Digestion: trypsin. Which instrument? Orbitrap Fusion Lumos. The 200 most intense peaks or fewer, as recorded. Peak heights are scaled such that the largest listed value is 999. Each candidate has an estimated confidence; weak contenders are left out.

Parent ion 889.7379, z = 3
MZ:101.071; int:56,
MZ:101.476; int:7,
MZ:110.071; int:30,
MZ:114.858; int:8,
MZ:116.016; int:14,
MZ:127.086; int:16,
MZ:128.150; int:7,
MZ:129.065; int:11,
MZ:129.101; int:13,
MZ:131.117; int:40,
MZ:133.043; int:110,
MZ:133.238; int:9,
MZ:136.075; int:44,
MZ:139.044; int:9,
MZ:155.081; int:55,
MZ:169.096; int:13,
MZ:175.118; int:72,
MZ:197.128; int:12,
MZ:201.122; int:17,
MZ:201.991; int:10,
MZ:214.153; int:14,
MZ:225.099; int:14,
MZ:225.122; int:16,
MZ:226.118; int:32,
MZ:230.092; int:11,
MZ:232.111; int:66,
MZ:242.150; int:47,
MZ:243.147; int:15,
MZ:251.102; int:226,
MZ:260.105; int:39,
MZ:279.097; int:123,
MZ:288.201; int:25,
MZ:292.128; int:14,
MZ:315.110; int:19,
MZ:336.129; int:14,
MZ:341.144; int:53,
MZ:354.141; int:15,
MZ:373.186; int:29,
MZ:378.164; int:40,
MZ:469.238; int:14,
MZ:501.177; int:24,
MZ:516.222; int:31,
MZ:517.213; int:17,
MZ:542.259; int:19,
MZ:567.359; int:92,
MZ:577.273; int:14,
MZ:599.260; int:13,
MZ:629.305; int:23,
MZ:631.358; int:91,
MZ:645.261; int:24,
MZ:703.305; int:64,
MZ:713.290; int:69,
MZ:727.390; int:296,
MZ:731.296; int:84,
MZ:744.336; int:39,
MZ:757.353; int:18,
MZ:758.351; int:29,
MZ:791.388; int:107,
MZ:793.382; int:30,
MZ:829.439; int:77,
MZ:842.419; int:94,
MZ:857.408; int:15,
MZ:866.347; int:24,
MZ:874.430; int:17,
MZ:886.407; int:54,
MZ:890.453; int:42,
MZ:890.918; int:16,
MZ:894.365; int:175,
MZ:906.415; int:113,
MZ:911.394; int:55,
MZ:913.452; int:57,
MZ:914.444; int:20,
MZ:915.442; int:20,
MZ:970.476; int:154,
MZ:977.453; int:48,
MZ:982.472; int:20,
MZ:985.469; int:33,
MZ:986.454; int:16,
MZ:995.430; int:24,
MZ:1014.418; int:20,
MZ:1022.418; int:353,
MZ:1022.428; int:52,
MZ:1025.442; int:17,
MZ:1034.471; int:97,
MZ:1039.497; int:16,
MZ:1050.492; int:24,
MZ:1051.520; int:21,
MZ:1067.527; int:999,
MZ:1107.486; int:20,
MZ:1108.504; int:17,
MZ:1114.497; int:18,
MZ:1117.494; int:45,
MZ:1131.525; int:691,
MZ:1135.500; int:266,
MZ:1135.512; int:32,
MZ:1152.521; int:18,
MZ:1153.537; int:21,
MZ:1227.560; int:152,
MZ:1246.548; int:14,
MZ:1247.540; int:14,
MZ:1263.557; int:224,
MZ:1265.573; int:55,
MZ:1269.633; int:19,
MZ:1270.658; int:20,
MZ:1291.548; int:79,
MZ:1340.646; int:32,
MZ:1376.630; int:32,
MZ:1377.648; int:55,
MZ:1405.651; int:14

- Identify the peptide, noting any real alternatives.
  - DYVESHYQLQLC[Carbamidomethyl]PGADC[Carbamidomethyl]PM[Oxidation]VIR | secure

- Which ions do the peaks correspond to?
  175.12 is y1 | 288.20 is y2 | 631.36 is y5 | 791.39 is y6 | 906.42 is y7 | 977.45 is y8 | 1034.47 is y9 | 1131.53 is y10 | 1291.55 is y11 | 279.10 is b2 | 378.16 is b3 | 731.30 is b6 | 894.37 is b7 | 1022.42 is b8 | 1135.50 is b9 | 1263.56 is b10 | 1376.63 is b11 | 567.36 is y5-CH4SO | 727.39 is y6-CH4SO | 842.42 is y7-CH4SO | 913.45 is y8-CH4SO | 970.48 is y9-CH4SO | 1067.53 is y10-CH4SO | 1114.50 is y10-NH3 | 1227.56 is y11-CH4SO | 1340.65 is y12-CH4SO | 713.29 is b6-H2O | 1117.49 is b9-H2O | 251.10 is a2 | 703.31 is a6 | 127.09 is int(PG-CO) | 129.07 is int(GA) | 155.08 is int(PG) | 214.15 is int(QL-CO) | 225.10 is int(SH) | 226.12 is int(PGA) | 242.15 is int(QL) | 292.13 is int(YQ) | 315.11 is int(C[Carbamidomethyl]PG) | 336.13 is int(ESH-H2O) | 341.14 is int(PGAD) | 354.14 is int(ESH) | 501.18 is int(PGADC[Carbamidomethyl]) | 101.07 is imm(Q) | 110.07 is imm(H) | 133.04 is imm(C(cam)) | 136.08 is imm(Y)

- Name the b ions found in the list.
  b2, b3, b6, b7, b8, b9, b10 and b11.

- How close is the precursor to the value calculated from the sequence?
  The calculated m/z equals 889.7382; accordingly, the error equals -0.3 ppm.

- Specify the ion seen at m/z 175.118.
  m/z 175.118 = y1; the last residue (R), charge 1+.